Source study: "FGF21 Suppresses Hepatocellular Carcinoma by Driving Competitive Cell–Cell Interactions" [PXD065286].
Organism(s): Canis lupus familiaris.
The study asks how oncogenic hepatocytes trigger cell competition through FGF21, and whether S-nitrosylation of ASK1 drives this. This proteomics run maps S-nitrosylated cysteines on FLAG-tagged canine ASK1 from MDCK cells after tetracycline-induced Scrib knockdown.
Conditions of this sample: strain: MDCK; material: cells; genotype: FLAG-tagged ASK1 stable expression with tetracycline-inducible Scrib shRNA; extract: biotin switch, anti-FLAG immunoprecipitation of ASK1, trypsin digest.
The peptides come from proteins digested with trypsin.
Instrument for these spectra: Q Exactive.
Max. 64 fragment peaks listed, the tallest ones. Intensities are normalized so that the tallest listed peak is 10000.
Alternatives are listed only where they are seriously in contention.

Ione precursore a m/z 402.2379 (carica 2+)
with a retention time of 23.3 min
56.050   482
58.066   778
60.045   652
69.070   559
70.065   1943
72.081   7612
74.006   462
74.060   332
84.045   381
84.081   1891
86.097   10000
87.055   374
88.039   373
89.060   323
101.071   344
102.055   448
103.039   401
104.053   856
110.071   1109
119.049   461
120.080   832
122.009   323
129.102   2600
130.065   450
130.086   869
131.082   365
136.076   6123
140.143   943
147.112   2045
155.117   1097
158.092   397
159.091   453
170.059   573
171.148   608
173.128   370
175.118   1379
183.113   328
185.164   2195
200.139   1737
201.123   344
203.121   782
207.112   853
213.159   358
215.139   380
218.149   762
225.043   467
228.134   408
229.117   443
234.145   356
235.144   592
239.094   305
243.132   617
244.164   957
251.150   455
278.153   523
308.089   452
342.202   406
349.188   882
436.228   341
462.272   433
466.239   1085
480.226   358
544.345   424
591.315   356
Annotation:
- 147.112: y1
- 218.149: y2
- 349.188: y3
- 462.272: y4
- 591.315: y5
- 213.159: b2
- 342.202: b3
- 129.102: y1-H2O
- 130.086: y1-NH3
- 200.139: y2-H2O
- 201.123: y2-NH3
- 185.164: a2
- 215.139: EL-CO internal
- 229.117: VE internal
- 243.132: EL internal
- 72.081: V immonium
- 84.045: E-H2O immonium
- 84.081: K-NH3 immonium
- 86.097: L/I immonium
- 102.055: E immonium
- 104.053: M immonium
Proposed sequence: IVELMAK (firm, 98%)
Mods: none | Formula: C36H66N8O10S | Calculated mass: 802.4623 Da | Share of listed intensity explained: 53% | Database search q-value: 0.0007 | Observed mass: 802.461 Da